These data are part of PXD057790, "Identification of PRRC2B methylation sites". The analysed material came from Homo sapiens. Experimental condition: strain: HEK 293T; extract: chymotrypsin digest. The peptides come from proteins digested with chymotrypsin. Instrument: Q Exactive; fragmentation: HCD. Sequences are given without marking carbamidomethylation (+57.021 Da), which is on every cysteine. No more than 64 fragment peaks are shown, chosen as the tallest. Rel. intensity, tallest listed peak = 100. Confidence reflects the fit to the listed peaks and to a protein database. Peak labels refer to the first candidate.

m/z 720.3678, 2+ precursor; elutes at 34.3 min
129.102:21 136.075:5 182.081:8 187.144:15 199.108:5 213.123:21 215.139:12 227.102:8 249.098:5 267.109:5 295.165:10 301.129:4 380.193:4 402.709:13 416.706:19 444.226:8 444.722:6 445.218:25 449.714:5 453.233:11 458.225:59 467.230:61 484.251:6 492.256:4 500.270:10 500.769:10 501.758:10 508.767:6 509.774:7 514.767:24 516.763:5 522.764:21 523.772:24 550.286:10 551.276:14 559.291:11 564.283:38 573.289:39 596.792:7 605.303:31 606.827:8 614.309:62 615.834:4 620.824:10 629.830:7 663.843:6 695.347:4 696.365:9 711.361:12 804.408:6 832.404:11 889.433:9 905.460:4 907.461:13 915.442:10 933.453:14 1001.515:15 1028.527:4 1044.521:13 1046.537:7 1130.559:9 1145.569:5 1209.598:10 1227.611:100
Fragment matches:
  182.081 y_1 +Y
  295.165 y_2 +I
  1001.515 y_8
  1130.559 y_9 +E
  1227.611 y_10 +P
  614.309 y_10^2+
  663.843 y_11^2+ +V
  213.123 b_2 +[Acetyl]-AV
  696.365 b_6
  907.461 b_8 +PN
  1044.521 b_9 +H
  522.764 b_9^2+
  1145.569 b_10 +T
  573.289 b_10^2+
  629.830 b_11^2+ +I
  492.256 y_8-H2O^2+
  1209.598 y_10-H2O
  605.303 y_10-H2O^2+
  564.283 b_10-H2O^2+
  620.824 b_11-H2O^2+
  711.361 precursor-H2O^2+
  187.144 internal-TI-CO
  199.108 internal-PE-CO
  215.139 internal-TI
  227.102 internal-PE
  484.251 internal-PETR
  695.347 internal-PETRPN
  136.075 Y immonium
Putative peptide: [Acetyl]-AVPETRPNHTIY (confident)
Monoisotopic mass: 1438.7205 Da; Bonds covered: 9 of 11; Source protein: U1 small nuclear ribonucleoprotein A (SNRPA, P09012); Location: 2-13